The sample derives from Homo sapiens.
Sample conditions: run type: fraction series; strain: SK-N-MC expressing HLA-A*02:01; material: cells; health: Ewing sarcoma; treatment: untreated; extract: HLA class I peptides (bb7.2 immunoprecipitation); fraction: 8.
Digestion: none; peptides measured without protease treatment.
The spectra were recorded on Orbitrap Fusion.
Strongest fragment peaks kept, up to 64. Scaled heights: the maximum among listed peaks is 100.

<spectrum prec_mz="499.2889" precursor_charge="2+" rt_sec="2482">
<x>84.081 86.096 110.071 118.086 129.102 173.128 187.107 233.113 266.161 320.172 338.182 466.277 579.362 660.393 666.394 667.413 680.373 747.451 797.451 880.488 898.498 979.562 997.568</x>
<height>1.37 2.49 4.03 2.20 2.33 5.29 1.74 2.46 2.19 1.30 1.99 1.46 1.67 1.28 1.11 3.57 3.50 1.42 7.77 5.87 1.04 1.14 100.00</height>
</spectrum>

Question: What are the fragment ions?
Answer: 84.081 imm K-NH3, 86.096 imm L/I, 110.071 imm H, 118.086 y1, 173.128 a2, 233.113 y2, 320.172 b3-H2O, 338.182 b3, 466.277 b4, 579.362 b5, 660.393 y6, 666.394 b6, 747.451 b7-H2O, 797.451 y7, 880.488 b8, 997.568 parent

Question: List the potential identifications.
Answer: SLHKISVDV (99%)